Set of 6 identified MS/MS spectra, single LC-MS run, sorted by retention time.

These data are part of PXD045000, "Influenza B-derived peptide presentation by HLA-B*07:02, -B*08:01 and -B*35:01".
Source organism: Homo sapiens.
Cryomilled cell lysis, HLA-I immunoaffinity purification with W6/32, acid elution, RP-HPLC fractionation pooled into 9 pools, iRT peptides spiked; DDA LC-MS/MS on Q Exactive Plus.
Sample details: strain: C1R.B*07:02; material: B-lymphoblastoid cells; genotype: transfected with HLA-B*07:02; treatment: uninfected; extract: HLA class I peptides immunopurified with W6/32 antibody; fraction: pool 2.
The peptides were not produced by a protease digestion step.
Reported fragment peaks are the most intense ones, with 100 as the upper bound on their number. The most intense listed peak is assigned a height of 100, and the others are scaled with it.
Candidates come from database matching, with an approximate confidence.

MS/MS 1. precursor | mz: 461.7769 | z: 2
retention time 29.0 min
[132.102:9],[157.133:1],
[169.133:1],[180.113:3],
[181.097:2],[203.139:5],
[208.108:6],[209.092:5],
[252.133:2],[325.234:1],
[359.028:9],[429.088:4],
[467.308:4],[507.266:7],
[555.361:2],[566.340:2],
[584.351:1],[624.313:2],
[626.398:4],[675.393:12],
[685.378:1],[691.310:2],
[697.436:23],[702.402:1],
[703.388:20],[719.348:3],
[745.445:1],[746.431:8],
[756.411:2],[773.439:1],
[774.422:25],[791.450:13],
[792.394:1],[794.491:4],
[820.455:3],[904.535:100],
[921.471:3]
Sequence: QPAARPVAI
Assignment confidence: 0.99
Alternatives: none
Annotation: y1 = 132.102; y2 = 203.139; b2-18 = 208.108; b2-17 = 209.092; b5-17 = 507.266; y5 = 555.361; y6 = 626.398; y7 = 697.436; b7-18 = 702.402; b7-17 = 703.388; b8-18 = 773.439; b8-17 = 774.422; b8 = 791.450; y8 = 794.491

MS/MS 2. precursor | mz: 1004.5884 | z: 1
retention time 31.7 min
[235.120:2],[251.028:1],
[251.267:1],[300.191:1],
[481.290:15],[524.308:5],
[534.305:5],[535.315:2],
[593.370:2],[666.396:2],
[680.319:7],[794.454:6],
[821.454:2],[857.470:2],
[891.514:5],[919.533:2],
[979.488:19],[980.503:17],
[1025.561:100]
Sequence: IPRNPPPTL
Assignment confidence: 0.90
Alternatives: none
Annotation: b4 = 481.290; y5 = 524.308; y7 = 794.454; y8 = 891.514

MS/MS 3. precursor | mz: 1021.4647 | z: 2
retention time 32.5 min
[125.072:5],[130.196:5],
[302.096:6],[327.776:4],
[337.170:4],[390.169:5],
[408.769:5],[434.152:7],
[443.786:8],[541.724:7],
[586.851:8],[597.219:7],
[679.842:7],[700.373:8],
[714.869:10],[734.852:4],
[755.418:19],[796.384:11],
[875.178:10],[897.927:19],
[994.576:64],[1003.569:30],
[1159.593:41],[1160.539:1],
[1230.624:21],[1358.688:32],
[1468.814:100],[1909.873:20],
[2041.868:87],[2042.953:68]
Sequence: ANKRAVDFQEAQSYADDN
Assignment confidence: 0.90
Alternatives: none
Annotation: y4 = 434.152; y5 = 597.219; b12(2+) = 679.842; b7 = 755.418; b14-17(2+) = 796.384; b16(2+) = 897.927; b10 = 1159.593; b11 = 1230.624; b12 = 1358.688; b17 = 1909.873

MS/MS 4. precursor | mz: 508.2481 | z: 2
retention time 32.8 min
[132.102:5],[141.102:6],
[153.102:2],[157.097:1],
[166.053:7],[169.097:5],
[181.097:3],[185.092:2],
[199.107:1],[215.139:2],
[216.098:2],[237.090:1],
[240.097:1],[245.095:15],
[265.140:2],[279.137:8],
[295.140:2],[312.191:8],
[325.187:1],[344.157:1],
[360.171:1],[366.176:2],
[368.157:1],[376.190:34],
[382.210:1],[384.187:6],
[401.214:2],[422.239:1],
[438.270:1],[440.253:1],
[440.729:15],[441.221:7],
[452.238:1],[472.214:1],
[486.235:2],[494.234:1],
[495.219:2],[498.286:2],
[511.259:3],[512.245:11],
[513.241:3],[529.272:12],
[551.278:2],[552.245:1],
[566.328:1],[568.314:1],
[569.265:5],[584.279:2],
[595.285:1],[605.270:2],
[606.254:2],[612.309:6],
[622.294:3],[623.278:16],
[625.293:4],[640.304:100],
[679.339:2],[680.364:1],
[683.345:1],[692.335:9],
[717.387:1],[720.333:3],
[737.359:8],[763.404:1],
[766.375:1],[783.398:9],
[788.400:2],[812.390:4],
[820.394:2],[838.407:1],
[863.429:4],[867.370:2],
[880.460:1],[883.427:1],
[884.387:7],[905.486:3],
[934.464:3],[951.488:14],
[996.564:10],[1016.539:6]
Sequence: APSQQQPM[+15.9949]L
Assignment confidence: 0.99
Alternatives: none
Annotation: y1 = 132.102; a2 = 141.102; int. PS-28 = 157.097; b2 = 169.097; int. PS = 185.092; y2-64 = 215.139; int. SQ = 216.098; int. PM[+15.9949] = 245.095; y2 = 279.137; y3-64 = 312.191; int. SQQ = 344.157; b4-18 = 366.176; y3 = 376.190; b4 = 384.187; y4-64 = 440.253; int. SQQQ = 472.214; y4-18 = 486.235; b5-18 = 494.234; b5-17 = 495.219; b5 = 512.245; int. PSQQQ = 569.265; a6 = 612.309; b6-18 = 622.294; b6-17 = 623.278; b6 = 640.304; b7-17 = 720.333; b7 = 737.359; y7-64 = 783.398; b8-64 = 820.394; b8-17 = 867.370; b8 = 884.387

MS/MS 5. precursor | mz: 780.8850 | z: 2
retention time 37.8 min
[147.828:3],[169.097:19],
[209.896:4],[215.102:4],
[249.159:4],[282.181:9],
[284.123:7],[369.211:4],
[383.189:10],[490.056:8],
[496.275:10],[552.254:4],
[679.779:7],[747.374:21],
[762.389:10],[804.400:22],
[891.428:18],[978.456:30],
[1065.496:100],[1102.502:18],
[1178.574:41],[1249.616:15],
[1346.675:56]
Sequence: VDPAISSSGPAGSYRP
Assignment confidence: 0.99
Alternatives: none
Annotation: int. PA = 169.097; b2 = 215.102; int. PAI = 282.181; int. DPA = 284.123; int. PAIS = 369.211; b4 = 383.189; b5 = 496.275; y7 = 747.374; y8 = 804.400; y9 = 891.428; y10 = 978.456; y11 = 1065.496; y12 = 1178.574; y13 = 1249.616; y14 = 1346.675

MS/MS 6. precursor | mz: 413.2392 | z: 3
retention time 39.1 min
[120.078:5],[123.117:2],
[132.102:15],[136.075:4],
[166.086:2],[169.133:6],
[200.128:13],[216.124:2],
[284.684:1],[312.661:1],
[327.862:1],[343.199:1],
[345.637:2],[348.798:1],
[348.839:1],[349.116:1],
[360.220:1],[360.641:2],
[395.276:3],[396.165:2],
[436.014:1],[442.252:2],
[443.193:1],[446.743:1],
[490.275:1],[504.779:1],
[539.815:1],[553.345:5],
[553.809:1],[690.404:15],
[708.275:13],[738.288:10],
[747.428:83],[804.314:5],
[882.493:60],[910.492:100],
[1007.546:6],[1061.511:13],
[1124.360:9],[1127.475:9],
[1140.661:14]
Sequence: RPSLVHGYPVL
Assignment confidence: 0.99
Alternatives: none
Annotation: y1 = 132.102; immonium Y = 136.075; b8-18(2+) = 446.743; b5 = 553.345; b10(2+) = 553.809; b6 = 690.404; b7 = 747.428; a8 = 882.493; b8 = 910.492; b9 = 1007.546